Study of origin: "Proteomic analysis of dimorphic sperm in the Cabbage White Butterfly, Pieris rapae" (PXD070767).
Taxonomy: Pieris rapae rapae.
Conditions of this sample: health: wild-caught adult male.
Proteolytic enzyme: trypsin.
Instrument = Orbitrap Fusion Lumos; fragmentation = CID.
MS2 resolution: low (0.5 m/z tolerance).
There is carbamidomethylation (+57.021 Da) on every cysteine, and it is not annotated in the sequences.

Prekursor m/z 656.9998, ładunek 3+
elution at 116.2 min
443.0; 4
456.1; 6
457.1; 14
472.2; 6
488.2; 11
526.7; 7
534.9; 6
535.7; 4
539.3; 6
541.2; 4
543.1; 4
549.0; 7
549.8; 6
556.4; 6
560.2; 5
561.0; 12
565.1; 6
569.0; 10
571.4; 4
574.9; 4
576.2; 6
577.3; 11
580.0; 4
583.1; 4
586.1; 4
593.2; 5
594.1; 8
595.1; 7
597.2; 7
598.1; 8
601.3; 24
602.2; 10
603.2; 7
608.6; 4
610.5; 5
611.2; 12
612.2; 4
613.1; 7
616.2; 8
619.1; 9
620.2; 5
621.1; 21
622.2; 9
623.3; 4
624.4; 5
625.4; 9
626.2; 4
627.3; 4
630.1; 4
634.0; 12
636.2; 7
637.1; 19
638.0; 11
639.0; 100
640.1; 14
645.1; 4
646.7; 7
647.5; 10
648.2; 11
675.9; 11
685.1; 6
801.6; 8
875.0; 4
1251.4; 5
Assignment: GYFTEGADLLDSVLDVVR, probability 90%
Chemical formula: C88H137N21O30 | Monoisotopic mass: 1967.9840 Da | Intensity explained: 15% | Bonds covered: 4 of 17 | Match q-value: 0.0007 | Measured neutral mass: 1967.978 Da | Stretches of unproven order: G1-Y2, F3-E5, G6-V13, D15-R18
Fragment matches:
y4 488.2
b5 598.1
y5 601.3
y5 isotope 602.2
b6-H2O 637.1
b13-H2O 2+ 675.9
y16 2+ 875.0